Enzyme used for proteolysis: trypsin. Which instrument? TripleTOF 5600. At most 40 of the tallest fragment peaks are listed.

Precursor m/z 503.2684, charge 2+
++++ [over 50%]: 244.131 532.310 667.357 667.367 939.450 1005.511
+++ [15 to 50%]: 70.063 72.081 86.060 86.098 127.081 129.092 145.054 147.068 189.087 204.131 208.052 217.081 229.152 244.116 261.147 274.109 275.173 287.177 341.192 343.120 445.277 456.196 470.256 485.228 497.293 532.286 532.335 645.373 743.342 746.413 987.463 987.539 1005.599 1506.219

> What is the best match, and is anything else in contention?
SGDTLSGIAGK
Confidence: very high
Other possibilities: none

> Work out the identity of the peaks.
y(2) = 204.131, y(3) = 275.173, y(5) = 445.277, y(6) = 532.310, y(7) = 645.373, y(8) = 746.413, b(2) = 145.054, b(4)-H2O = 343.120, b(5)-H2O = 456.196, precursor = 1005.511, L/I immonium = 86.098

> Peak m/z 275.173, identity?
The annotation at m/z 275.173 is y(3), which stands for the last 3 residues (AGK), charge 1+.

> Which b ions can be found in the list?
b2.